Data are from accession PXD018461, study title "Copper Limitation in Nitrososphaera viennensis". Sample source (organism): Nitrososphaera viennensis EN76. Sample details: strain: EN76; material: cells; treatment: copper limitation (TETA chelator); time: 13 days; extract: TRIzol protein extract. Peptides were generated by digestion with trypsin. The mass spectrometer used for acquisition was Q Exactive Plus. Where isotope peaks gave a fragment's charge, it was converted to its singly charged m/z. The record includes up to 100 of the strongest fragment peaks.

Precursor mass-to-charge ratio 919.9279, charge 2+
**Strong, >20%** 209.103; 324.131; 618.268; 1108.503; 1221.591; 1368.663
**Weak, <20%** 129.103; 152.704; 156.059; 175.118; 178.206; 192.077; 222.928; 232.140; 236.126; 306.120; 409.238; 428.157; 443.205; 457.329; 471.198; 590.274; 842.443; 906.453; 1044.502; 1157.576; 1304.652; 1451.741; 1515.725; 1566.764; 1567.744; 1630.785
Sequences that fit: {"AHDFFLSDTGQM(ox)AAVGR": 0.99}
Modified residues: oxidation on M12
Elemental formula: C79H119N23O26S
Calculated mass: 1837.8417 Da
Precursor error: -0.3 ppm
Share of listed intensity explained: 82%
Source protein: Large ribosomal subunit protein uL1 (rpl1p, A0A060HL59)
Position in protein: 113-129
Organism: Nitrososphaera viennensis
Observed mass: 1837.841 Da
Stretches of unproven order: A1-H2, S7-D8, T9-V15
Assigned peaks:
* 175.118 = y1
* 209.103 = b2
* 232.140 = y2
* 306.120 = b3-H2O
* 324.131 = b3
* 443.205 = a4
* 471.198 = b4
* 590.274 = a5
* 618.268 = b5
* 842.443 = y9-CH4SO
* 906.453 = y9
* 1044.502 = y11-CH4SO
* 1108.503 = y11
* 1221.591 = y12
* 1304.652 = y13-CH4SO
* 1368.663 = y13
* 1515.725 = y14
* 1566.764 = y15-CH4SO